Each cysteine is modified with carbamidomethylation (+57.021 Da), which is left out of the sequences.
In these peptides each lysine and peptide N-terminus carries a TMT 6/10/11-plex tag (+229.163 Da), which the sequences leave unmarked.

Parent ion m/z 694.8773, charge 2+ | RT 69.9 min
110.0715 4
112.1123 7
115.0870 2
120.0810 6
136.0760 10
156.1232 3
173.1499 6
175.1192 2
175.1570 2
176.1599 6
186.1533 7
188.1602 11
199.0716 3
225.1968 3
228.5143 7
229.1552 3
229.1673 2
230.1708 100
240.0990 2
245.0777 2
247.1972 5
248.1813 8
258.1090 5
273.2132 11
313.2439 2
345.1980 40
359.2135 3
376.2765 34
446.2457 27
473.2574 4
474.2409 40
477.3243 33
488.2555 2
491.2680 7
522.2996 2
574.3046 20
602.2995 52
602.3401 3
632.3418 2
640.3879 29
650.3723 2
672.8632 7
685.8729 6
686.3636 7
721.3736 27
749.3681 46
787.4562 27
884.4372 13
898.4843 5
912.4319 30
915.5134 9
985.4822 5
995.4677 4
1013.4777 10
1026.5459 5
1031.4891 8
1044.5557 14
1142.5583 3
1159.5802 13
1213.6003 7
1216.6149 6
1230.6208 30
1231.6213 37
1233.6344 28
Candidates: {"DEQFYTK": "near certain, 99%"}
Theoretical neutral mass: 1387.7389 Da | Mass error: +0.8 ppm | Explained intensity: 70% | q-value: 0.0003 | From protein: 26S proteasome regulatory subunit RPN2 (RPN2, P32565) | Protein positions: 120-126 | Protein's organism: Saccharomyces cerevisiae | Precursor neutral mass: 1387.740 Da | Order taken from the database: none
Ions assigned: 230.17 -> intact tag | 602.30 -> b3 | 749.37 -> b4 | 474.24 -> b2 | 345.20 -> b1 | 376.28 -> y1 | 477.32 -> y2 | 912.43 -> b5 | 640.39 -> y3 | 787.46 -> y4 | 721.37 -> a4 | 446.25 -> a2 | 574.30 -> a3 | 1044.56 -> y6 | 884.44 -> a5 | 1013.48 -> b6 | 136.08 -> imm Y | 915.51 -> y5 | 686.36 -> p-NH3++ | 685.87 -> p-H2O++ | 120.08 -> imm F | 1026.55 -> y6-H2O | 985.48 -> a6 | 258.11 -> internal EQ | 898.48 -> y5-NH3 | 995.47 -> b6-H2O | 240.10 -> internal EQ-H2O

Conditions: Organism of origin: Saccharomyces cerevisiae. The study asks which nuclear proteins change in abundance in the earliest stages of replicative aging in budding yeast. Nuclei from young daughter cells (about 0-2 generations) and moderately aged mother cells (about 6-7 generations) from mini-chemostat aging devices were compared by TMT proteomics, with 5 biological replicates per group multiplexed together. Recorded for this sample: strain: BY4743 (diploid); material: isolated nuclei. Enzyme: trypsin. MS instrument: Q Exactive.